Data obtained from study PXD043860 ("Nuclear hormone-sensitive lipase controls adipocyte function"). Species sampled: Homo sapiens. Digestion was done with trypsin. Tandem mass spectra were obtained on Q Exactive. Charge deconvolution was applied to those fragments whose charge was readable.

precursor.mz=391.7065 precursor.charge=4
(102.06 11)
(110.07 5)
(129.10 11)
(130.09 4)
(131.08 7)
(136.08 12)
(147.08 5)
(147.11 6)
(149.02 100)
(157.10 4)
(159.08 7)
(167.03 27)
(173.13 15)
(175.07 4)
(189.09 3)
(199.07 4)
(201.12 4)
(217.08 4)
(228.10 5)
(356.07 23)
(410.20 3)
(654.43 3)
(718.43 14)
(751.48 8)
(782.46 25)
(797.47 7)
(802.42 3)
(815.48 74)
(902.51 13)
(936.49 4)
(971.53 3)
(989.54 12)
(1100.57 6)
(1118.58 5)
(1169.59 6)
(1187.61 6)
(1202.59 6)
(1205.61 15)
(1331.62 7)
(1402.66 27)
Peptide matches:
- ASSLSESSPPKAM[Oxidation]KK (99%)
Modified residues: oxidation on M13; Formula: C65H114N18O24S; Explained intensity: 41%; Cleavages seen: 8 of 14; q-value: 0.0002; Source protein: LIM domain and actin-binding protein 1 (LIMA1, Q9UHB6); Location: 367-381; Organism: Homo sapiens; Order not shown by the fragments: A1-S2, S3-L4, P10-K14
Fragment annotation: 102.06 Imm-E; 129.10 y1-H2O; 130.09 y1-NH3; 131.08 a2; 147.11 y1; 159.08 b2; 228.10 b3-H2O; 654.43 y6-CH4SO; 718.43 y6; 751.48 y7-CH4SO; 815.48 y7; 902.51 y8; 971.53 y9-H2O; 989.54 y9; 1100.57 y10-H2O; 1118.58 y10; 1187.61 y11-H2O; 1205.61 y11